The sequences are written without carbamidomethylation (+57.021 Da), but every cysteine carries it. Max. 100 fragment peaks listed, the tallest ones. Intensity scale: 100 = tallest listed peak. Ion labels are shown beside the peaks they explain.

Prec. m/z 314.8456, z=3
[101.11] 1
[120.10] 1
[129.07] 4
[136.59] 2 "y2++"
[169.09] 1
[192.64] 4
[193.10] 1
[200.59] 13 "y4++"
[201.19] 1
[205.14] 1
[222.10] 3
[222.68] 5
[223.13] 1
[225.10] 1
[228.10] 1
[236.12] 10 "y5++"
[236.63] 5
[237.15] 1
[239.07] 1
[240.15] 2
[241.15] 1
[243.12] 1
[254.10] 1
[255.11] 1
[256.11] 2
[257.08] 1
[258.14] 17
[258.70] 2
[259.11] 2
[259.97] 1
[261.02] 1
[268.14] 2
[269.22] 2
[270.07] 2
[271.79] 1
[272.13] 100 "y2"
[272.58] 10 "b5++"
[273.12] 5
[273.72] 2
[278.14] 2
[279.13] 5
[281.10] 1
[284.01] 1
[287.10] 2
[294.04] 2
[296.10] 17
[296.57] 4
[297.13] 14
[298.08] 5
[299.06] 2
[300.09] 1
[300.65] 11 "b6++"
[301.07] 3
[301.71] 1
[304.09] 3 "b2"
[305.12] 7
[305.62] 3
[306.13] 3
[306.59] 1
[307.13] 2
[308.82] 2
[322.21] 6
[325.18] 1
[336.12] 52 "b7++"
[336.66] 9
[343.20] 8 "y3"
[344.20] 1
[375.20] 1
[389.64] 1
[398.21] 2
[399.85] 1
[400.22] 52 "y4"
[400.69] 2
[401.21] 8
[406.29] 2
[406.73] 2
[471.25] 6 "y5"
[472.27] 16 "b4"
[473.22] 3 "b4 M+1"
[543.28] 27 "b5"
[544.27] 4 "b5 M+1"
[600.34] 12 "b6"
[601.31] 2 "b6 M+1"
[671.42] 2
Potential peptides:
* FRPAAGAPR (prob. 99%)
Modified residues: none
Precursor mass error: -4.8 ppm
Matched intensity: 63%
Backbone bonds with an ion: 5 of 8
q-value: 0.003

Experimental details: The peptides result from digestion with trypsin. Fragment masses are of low resolution, good to about 0.5 m/z.